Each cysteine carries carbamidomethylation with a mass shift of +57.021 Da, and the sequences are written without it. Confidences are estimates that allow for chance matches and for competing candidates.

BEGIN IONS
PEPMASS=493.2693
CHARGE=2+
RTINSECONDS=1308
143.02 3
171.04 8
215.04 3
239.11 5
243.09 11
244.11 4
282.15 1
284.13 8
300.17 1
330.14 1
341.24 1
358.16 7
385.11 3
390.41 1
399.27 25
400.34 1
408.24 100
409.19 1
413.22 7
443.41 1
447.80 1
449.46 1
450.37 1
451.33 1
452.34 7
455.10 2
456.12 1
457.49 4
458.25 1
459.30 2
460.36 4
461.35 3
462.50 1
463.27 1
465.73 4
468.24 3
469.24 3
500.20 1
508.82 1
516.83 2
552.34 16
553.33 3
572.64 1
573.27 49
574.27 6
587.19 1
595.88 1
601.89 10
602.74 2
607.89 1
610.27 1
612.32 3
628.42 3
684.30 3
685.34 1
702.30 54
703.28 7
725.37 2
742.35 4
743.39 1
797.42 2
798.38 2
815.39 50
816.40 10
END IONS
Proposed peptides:
1. AVIESQNPK, probability 0.99
Chemical formula: C42H72N12O15; Backbone bonds with an ion: 5 of 8; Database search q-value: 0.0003; Protein match: Phosphoenolpyruvate-protein phosphotransferase (ptsI, Q600I5); Location: 321-329; Protein's organism: Mesomycoplasma hyopneumoniae; Residues the ladder does not order: A1-V2, S5-Q6, P8-K9
Peak assignments:
358.16: y3+ +NPK
573.27: y5+ +SQ
702.30: y6+ +E
815.39: y7+ +I
408.24: y7++
171.04: b2+ +AV
284.13: b3+ +I
413.22: b4+ +E
628.42: b6+ +SQ
742.35: b7+ +N
468.24: y4-H2O+
469.24: y4-NH3+
684.30: y6-H2O+
797.42: y7-H2O+
399.27: y7-H2O++
143.02: a2+
574.27: y5+ isotope
703.28: y6+ isotope
743.39: b7+ isotope
816.40: y7+ isotope

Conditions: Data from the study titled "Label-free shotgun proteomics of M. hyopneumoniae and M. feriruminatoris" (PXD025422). The study's record names Mesomycoplasma hyopneumoniae 232 and Mycoplasma feriruminatoris. Experimental condition: strain: 232; material: cells; medium: Hayflick medium without glucose with 0.5% sodium pyruvate; time: 48 h growth. Enzymatic digestion was performed using trypsin. These are CID spectra acquired on LTQ Orbitrap Velos. Low-resolution MS/MS; allow 0.5 m/z on fragment masses.